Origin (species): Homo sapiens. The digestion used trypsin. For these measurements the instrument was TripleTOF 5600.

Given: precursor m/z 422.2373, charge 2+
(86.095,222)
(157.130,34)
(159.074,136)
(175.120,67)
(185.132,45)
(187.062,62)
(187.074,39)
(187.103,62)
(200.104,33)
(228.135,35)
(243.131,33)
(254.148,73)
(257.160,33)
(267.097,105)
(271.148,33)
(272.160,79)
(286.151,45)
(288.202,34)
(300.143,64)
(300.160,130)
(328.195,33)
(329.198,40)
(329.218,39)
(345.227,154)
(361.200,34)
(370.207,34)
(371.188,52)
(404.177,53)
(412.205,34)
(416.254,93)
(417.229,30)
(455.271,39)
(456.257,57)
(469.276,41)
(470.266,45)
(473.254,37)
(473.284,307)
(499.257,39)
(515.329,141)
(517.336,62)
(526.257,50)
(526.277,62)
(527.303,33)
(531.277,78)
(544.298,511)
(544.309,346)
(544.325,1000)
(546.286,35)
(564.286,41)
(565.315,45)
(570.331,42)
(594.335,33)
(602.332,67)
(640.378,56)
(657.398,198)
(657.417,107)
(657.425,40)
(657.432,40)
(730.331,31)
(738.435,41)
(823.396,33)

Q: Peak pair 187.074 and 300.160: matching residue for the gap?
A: The residue matching the gap of 113.086 is leucine or isoleucine (L/I), residue mass 113.084.

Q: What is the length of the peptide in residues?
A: 8 residues in total.

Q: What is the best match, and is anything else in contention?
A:
- DAIAQAVR (high)

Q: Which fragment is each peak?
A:
175.120: y1
345.227: y3
473.284: y4
544.325: y5
657.398: y6
187.074: b2
300.160: b3
371.188: b4
499.257: b5
257.160: y2-17
328.195: y3-17
456.257: y4-17
527.303: y5-17
640.378: y6-17
159.074: a2
272.160: a3
200.104: int AQ
86.095: L/I immonium

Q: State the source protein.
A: Transketolase (TKT, P29401), residues 610 to 617.